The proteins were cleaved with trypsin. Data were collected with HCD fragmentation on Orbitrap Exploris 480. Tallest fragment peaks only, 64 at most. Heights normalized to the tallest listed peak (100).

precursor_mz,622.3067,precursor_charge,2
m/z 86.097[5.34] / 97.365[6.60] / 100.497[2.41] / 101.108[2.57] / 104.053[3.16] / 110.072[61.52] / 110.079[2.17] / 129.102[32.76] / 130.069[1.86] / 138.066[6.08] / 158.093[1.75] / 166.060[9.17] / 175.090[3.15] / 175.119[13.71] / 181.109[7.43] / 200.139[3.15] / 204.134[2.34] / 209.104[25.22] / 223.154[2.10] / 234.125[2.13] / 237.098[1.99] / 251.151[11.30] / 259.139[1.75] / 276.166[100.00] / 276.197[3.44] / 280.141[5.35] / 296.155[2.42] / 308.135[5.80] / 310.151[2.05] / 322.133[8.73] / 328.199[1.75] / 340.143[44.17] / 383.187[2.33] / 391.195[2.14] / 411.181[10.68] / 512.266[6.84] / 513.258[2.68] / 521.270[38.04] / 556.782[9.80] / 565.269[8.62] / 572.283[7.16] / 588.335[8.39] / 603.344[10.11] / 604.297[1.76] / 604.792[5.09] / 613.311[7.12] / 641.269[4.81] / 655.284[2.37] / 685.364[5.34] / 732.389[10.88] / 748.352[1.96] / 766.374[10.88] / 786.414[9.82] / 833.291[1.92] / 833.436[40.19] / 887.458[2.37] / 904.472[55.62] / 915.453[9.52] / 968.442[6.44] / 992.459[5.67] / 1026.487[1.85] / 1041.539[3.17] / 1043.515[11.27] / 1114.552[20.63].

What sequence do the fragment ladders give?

Neutral mass 1242.599 Da (precursor m/z 622.3067, 2+).

The y-ion series, read from the C-terminus, with a start of 19.018 (water plus a proton):
y1 175.119: +156.101 = R
y2 276.166: +101.047 = T
y3 391.195: +115.029 = D
y5 603.344: +212.149 = a gap that fits L/I + V (order open)
y6 732.389: +129.045 = E
y7 833.436: +101.047 = T
y8 904.472: +71.036 = A
y9 1041.539: +137.067 = H
Difference between MH+ and the last y ion: 202.07 = a gap that fits A + M, or C + V, or D + S (order open)

b ladder, read from the N-terminal end, beginning with a proton (1.007):
b(n) 340.143: +339.136 = residues not identified by this step
b(n) 411.181: +71.038 = A
b(n) 641.269: +230.088 = a gap that fits E + T (order open)
b(n) 968.442: +327.173 = residues not identified by this step
The gap from the last b ion to the whole peptide (MH+, less water) is 257.15, which corresponds to a gap that fits E + K, or R + T (order open)

Reading, N- to C-terminus: <gap 202.07>HATE<gap 212.149>DTR (unresolved stretches are given as masses).

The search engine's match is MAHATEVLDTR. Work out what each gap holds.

- MA: calculated 202.078, observed 202.07
- VL: calculated 212.152, observed 212.149
The whole peptide comes to 1242.603 Da, against 1242.599 measured.

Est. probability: 0.99
Peaks accounted for: 175.119: y(1)+, 276.166: y(2)+, 391.195: y(3)+, 603.344: y(5)+, 732.389: y(6)+, 833.436: y(7)+, 904.472: y(8)+, 1041.539: y(9)+, 521.270: y(9)++, 556.782: y(10)++, 340.143: b(3)+, 411.181: b(4)+, 641.269: b(6)+, 968.442: b(9)+, 158.093: y(1)-NH3+, 259.139: y(2)-NH3+, 512.266: y(9)-H2O++, 322.133: b(3)-H2O+, 175.090: a(2)+, 383.187: a(4)+, 181.109: int. AH-CO, 209.104: int. AH, 280.141: int. AHA, 310.151: int. HAT, 86.097: Imm-L/I, 104.053: Imm-M, 110.072: Imm-H
Likely interfering peptide: KAQETLAYYR (2+), giving 200.139: b(2)+, 328.199: b(3)+, 572.283: y(4)+, 685.364: y(5)+, 786.414: y(6)+, 915.453: y(7)+, 1043.515: y(8)+, 1114.552: y(9)+